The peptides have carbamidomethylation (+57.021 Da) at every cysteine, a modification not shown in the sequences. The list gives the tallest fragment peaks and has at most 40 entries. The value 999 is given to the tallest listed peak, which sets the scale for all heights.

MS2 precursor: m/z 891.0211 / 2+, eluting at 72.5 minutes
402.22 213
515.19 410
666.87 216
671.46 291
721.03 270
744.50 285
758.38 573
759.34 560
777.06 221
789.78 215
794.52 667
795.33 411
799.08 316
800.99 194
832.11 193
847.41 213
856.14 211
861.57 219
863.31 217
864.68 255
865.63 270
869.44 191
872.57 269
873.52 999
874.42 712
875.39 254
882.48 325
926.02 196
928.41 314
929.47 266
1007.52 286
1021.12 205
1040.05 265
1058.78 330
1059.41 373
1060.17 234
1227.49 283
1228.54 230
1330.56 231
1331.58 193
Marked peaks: 758.38 [y7], 515.19 [y4], 928.41 [y9], 671.46 [y6], 1227.49 [y12], 1228.54 [y12 isotope], 777.06 [y15++], 402.22 [y3]
Proposed sequence: LDILVNNAGISGVILNR 0.90
Modifications: none; Precursor mass error: +3.9 ppm; Cleavages seen: 7 of 16; Observed mass: 1780.028 Da

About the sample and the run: Untargeted LC-MS runs of samples labelled Opuntia (prickly pear cactus), in two groups coded E and EndoR that were acquired on different occasions. The sample was digested using trypsin. Frag. method: CID. Fragment tolerance: 0.5 m/z.